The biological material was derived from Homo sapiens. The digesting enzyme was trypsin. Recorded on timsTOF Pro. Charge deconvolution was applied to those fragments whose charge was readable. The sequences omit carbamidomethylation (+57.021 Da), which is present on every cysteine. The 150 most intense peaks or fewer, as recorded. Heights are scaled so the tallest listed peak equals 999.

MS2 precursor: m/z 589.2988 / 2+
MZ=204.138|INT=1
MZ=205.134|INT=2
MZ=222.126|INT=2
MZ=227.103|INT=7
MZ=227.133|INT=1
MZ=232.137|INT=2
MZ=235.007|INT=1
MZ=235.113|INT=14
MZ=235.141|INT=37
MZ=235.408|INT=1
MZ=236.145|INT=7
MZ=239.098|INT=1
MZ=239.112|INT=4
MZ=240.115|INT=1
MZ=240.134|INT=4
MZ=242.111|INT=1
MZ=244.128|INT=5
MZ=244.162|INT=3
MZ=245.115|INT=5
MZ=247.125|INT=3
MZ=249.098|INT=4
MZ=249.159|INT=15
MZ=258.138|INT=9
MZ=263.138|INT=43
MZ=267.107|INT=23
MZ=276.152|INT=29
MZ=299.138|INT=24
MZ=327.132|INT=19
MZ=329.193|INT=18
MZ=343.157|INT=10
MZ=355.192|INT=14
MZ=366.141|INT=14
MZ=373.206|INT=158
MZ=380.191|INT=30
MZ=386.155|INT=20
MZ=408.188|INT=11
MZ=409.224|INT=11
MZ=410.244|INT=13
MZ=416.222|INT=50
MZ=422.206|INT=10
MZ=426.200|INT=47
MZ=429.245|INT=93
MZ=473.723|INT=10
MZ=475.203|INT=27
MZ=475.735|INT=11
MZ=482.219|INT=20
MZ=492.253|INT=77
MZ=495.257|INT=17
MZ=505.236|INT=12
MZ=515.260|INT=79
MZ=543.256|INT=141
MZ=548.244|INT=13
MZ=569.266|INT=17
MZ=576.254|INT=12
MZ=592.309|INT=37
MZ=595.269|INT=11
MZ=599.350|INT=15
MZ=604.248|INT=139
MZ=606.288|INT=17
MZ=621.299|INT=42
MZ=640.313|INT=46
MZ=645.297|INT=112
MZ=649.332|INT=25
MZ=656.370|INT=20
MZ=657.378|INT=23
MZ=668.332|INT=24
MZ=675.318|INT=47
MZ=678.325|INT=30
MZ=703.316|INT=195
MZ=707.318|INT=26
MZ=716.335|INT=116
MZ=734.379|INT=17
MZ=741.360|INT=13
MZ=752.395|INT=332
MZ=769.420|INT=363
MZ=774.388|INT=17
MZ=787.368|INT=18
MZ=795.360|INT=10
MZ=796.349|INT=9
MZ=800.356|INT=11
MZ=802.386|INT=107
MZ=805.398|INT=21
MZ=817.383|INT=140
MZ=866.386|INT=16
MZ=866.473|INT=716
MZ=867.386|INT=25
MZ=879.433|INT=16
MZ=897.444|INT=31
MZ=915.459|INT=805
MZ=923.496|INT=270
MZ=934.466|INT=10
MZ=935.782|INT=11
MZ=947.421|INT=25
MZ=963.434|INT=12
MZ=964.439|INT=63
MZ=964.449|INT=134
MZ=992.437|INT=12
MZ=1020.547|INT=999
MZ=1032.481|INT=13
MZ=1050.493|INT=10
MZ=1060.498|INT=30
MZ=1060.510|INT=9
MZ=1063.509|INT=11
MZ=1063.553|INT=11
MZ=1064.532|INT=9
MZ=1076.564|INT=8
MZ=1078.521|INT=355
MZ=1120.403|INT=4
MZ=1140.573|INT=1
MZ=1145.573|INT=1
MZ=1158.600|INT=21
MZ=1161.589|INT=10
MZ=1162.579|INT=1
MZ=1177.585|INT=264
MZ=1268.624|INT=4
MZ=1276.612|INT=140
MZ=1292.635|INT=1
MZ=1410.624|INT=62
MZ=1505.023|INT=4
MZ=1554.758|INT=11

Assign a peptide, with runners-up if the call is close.
#1 VYYLEHPEK [0.99]

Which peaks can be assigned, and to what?
276.15: y2
373.21: y3
752.40: y6
915.46: y7
1078.52: y8
263.14: b2
426.20: b3
668.33: b5
805.40: b6
355.19: y3-H2O
492.25: y4-H2O
247.13: y4-NH3^2
621.30: y5-H2O
734.38: y6-H2O
897.44: y7-H2O
1060.50: y8-H2O
408.19: b3-H2O
787.37: b6-H2O
235.14: a2
1177.59: prec
380.19: int. LEH
543.26: int. YLEH
236.15: a2 isotope

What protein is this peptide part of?
Hyaluronan and proteoglycan link protein 3 (HAPLN3, Q96S86), residues 268 to 276.